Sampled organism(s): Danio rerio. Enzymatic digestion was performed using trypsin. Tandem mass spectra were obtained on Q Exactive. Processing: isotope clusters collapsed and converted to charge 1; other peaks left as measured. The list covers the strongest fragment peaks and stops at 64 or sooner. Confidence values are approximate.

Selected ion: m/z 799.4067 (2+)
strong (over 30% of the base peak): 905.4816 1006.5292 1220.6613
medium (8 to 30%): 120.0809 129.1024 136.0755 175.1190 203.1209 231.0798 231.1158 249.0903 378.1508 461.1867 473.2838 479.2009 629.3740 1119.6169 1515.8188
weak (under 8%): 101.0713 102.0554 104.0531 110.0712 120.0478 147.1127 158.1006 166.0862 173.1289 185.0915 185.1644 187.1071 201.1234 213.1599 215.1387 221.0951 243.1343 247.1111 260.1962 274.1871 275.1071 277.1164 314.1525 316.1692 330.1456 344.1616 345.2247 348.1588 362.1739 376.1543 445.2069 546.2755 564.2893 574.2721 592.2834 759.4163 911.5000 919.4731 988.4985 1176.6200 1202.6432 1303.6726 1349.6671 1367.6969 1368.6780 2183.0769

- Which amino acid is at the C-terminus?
  Arginine, written R.

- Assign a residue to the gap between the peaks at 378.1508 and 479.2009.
  Peak-to-peak difference 101.0501; matches threonine (T), residue mass 101.0477.

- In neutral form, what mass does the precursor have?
  (m/z − 1.00728) × 2 = 1596.799 Da.

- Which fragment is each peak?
  175.12 is y1, 274.19 is y2, 345.22 is y3, 473.28 is y4, 629.37 is y6, 905.48 is y8, 1006.53 is y9, 1119.62 is y10, 1220.66 is y11, 1367.70 is y12, 231.12 is b2, 378.15 is b3, 479.20 is b4, 592.28 is b5, 1202.64 is y11-H2O, 314.15 is b3-CH4SO, 461.19 is b4-H2O, 574.27 is b5-H2O, 203.12 is a2, 564.29 is a5, 215.14 is internal TL, 221.10 is internal M[+15.9949]T-CO, 231.08 is internal M[+15.9949]T-H2O, 247.11 is internal VM[+15.9949], 249.09 is internal M[+15.9949]T, 277.12 is internal FE, 330.15 is internal VM[+15.9949]T-H2O, 344.16 is internal M[+15.9949]TL-H2O, 348.16 is internal VM[+15.9949]T, 362.17 is internal M[+15.9949]TL, 101.07 is Imm-Q, 102.06 is Imm-E, 104.05 is Imm-M, 120.08 is Imm-F

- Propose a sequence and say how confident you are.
  MVM[+15.9949]TLTFEGVQAVR
Match probability: 0.99
Next best: -

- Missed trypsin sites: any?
  Count: 0.